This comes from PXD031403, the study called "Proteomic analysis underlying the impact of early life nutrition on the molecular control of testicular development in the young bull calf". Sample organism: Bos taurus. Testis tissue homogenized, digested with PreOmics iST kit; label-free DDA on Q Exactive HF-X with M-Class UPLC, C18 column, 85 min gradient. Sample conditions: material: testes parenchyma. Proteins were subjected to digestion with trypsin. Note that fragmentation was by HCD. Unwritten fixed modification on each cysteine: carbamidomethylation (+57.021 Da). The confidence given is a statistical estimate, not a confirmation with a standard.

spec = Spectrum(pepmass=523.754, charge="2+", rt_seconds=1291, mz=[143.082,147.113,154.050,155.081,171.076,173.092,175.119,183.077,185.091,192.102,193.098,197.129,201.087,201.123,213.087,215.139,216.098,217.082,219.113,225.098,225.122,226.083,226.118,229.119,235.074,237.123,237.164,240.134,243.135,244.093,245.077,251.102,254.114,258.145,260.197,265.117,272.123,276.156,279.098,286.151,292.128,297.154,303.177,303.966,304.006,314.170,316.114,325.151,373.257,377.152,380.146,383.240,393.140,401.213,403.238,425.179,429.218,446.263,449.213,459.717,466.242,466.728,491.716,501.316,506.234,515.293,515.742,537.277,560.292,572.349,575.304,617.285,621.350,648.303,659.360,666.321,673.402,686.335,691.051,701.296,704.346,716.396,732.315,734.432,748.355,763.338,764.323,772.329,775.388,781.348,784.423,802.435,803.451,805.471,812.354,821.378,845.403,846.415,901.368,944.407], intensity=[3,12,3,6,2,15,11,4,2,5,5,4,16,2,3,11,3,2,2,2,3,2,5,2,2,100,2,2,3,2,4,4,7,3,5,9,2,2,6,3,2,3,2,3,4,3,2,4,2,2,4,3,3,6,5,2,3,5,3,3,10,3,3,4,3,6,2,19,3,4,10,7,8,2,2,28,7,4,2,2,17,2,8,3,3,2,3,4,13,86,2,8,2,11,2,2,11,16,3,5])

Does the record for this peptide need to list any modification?
No.

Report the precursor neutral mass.
A neutral mass of 1045.493 Da follows from (m/z − 1.00728) × 2.

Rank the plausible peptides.
EAAAEEGELK (0.99)

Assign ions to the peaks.
704.346,y6
846.415,y8
201.087,b2
173.092,a2
775.388,y7
147.113,y1
575.304,y5
254.114,b3-H2O
260.197,y2
446.263,y4
686.335,y6-H2O
183.077,b2-H2O
325.151,b4-H2O
272.123,b3
Likely co-fragmented peptide: TYDEAYQR, charge 2, m/z 523.23; its peaks: y1 175.119, b2 265.117, y2 303.177, b3 380.146, y3 466.242, y4 537.277, y5 666.321, y6 781.348, y7 944.407